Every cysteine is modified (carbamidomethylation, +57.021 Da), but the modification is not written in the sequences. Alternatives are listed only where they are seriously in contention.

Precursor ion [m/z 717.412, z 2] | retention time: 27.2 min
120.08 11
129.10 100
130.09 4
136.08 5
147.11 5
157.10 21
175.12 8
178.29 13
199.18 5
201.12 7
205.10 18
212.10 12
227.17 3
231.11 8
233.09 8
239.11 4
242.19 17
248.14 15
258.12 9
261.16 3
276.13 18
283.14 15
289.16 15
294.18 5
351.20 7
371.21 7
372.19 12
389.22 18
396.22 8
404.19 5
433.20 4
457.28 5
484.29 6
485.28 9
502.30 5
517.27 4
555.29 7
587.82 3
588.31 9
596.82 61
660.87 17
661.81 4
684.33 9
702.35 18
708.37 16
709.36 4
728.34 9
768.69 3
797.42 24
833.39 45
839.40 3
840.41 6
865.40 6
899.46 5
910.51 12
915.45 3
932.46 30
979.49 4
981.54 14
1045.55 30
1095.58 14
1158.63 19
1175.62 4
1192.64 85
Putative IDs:
- IKPNAILENFFK, probability 99%
Formula: C69H108N16O17
Calculated monoisotopic mass: 1432.8078 Da
From protein: Ceramide synthase 3 (Cers3, Q1A3B0)
Residues: 77-88
Organism: Mus musculus
Residues whose order the peaks leave open: N9-F10
Peak assignments: y1 (147.11) | y2 (294.18) | y4 (555.29) | y5 (684.33) | y6 (797.42) | y7 (910.51) | y8 (981.54) | y9 (1095.58) | y10 (1192.64) | y10 2+ (596.82) | y11 2+ (660.87) | b2 (242.19) | y1-H2O (129.10) | y1-NH3 (130.09) | y10-H2O 2+ (587.82) | y10-NH3 2+ (588.31) | int(PNA) (283.14) | int(PNAI) (396.22) | imm. F (120.08)
Another precursor seems to contribute: QFILVMNALDNR/2 at m/z 717.38, with y1 (175.12) | b2 (276.13) | y2 (289.16) | b3 (389.22) | y3 (404.19) | b4 (502.30) | y4 (517.27) | y6 (702.35) | y7 (833.39) | y8 (932.46) | y9 (1045.55) | y10 (1158.63)

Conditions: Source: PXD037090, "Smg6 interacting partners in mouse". Organism: Mus musculus. Sample conditions: material: chromatoid body from testis; genotype: Smg6 germ-cell conditional knockout (Ngn3-Cre); extract: DDX4 immunoprecipitation (chromatoid body isolation). The peptides result from digestion with trypsin. These are HCD spectra acquired on LTQ Orbitrap Elite.